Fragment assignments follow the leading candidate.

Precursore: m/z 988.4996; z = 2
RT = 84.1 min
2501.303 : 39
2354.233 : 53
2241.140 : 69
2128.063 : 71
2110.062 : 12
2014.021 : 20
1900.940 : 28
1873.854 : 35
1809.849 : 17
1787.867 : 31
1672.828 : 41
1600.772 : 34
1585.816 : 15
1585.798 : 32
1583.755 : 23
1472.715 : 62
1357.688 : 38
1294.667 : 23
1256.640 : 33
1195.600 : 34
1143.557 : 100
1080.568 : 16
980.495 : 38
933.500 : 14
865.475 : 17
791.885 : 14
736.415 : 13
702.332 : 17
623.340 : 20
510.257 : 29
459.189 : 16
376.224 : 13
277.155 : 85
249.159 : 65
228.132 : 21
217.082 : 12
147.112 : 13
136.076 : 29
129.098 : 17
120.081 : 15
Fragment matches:
* 147.112 = y1
* 510.257 = y4
* 623.340 = y5
* 980.495 = y8
* 1143.557 = y9
* 1256.640 = y10
* 1357.688 = y11
* 1472.715 = y12
* 1600.772 = y13
* 277.155 = b2
* 376.224 = b3
* 1583.755 = y13-NH3
* 791.885 = y13-H2O²⁺
* 249.159 = a2
* 120.081 = imm F
* 136.076 = imm Y
Putative peptide: IYVQDTIYDELLSEFK
Certainty: very high
Formula: C92H138N18O30; Matched intensity: 48%; Bond coverage: 10 of 15; Residues whose order the peaks leave open: I1-Y2, D9-L11, S13-F15
Probable co-eluting peptide: TDGNAFLINLIDSPGHVDFSSEVTAALR (3+, m/z 987.16): b2 217.082, y9 933.500, y10 1080.568, y11 1195.600, y12 1294.667, y15 1585.798, y16 1672.828, y18 1900.940, y19 2014.021, y20 2128.063, y21 2241.140, y22 2354.233, y23 2501.303

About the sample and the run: Digestion was done with trypsin.